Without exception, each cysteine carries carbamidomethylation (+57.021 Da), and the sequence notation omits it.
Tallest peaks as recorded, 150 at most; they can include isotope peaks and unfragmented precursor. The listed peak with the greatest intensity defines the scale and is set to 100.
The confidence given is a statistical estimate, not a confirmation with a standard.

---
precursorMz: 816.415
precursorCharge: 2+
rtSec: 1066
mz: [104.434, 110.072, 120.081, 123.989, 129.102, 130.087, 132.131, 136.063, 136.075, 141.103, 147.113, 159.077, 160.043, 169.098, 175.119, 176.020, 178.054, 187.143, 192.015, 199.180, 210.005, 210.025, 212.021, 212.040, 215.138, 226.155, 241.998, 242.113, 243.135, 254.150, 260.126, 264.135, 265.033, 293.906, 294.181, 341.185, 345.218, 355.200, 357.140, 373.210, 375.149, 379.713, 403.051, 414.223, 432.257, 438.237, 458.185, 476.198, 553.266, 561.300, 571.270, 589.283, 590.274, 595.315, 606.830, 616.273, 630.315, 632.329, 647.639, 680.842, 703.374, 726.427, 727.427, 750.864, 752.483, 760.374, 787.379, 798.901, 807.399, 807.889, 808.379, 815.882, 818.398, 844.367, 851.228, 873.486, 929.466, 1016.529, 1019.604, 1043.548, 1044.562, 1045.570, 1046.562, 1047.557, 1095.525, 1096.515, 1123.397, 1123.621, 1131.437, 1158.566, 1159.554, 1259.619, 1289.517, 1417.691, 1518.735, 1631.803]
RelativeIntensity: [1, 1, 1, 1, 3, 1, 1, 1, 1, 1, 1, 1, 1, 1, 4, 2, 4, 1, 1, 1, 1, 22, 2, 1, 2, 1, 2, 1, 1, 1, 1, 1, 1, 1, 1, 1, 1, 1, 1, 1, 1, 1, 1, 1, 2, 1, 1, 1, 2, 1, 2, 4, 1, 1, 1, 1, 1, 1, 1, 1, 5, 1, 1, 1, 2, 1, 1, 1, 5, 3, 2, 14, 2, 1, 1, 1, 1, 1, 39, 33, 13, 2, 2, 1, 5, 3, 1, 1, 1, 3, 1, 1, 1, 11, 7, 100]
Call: LTGTTDPKDAAEGSIR (very strong, 99%)
PTMs: none; Molecular formula: C67H114N20O27; Monoisotopic mass: 1630.8162 Da; Bond coverage: 12 of 15; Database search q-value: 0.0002; Measured neutral mass: 1630.815 Da
Interpreted peaks:
- y1+, 175.119
- a2+, 187.143
- b2+, 215.138
- internal-TGT-H2O, 242.113
- b3-H2O+, 254.150
- internal-TGT, 260.126
- b4-H2O+, 355.200
- b4+, 373.210
- internal-GTTD, 375.149
- y4+, 432.257
- y5+, 561.300
- b6-H2O+, 571.270
- b6+, 589.283
- y12++, 630.315
- y6+, 632.329
- y13++, 680.842
- y7+, 703.374
- y15-H2O++, 750.864
- prec-H2O++, 807.399
- y8+, 818.398
- b9+, 929.466
- y10+, 1043.548
- y11+, 1158.566
- y12+, 1259.619
- y14+, 1417.691
- y15+, 1518.735

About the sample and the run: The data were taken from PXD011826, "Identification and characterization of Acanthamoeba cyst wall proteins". Species sampled: Acanthamoeba castellanii str. Neff. The sample: strain: Neff; material: purified mature cyst walls. Protease for the digest: trypsin.